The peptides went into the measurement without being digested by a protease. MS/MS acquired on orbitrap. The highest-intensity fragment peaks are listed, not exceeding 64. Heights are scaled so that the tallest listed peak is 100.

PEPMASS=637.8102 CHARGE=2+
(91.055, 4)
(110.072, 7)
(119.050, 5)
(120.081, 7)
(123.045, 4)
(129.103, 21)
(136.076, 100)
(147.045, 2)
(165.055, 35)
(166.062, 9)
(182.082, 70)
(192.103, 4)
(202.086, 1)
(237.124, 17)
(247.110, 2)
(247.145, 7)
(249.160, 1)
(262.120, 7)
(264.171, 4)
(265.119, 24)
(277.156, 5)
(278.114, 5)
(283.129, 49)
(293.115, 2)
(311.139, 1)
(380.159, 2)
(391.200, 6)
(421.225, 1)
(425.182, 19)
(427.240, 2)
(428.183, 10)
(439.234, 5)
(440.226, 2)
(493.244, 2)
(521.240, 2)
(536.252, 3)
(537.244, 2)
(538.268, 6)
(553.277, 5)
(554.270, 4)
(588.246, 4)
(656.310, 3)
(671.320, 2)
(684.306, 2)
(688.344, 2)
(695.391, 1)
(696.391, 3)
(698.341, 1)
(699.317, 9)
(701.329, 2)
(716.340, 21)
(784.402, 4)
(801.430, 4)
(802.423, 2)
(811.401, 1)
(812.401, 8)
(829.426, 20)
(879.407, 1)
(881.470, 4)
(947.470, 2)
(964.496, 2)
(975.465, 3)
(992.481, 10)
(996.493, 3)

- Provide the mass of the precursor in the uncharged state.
  It is 1273.606 Da, since (m/z − 1.00728) × 2 gives that value.

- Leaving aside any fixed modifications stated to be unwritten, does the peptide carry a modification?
  The answer is no.

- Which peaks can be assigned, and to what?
  y1 182.082, y2 283.129, b3 439.234, b4 553.277, b5 716.340, b6 829.426, b7 992.481, y2-H2O 265.119, y3-H2O 428.183, b3-H2O 421.225, b4-NH3 536.252, b5-NH3 699.317, b6-NH3 812.401, b7-NH3 975.465, b8-H2O++ 538.268, a2 264.171, a5 688.344, a6 801.430, a7 964.496, int. YL-CO 249.160, int. FN 262.120, int. YL 277.156, int. NY 278.114, int. YF 311.139, int. NYL 391.200, int. YFN 425.182, int. YFNY 588.246, immonium F 120.081, immonium Y 136.076

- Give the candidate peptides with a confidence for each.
  KYFNYLYTY
Confidence: 99%

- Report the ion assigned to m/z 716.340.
  The ion b5 accounts for m/z 716.340: the first 5 residues (KYFNY), charge 1+.

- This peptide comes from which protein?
  Exostosin-2 (EXT2, Q93063), residues 602 to 610.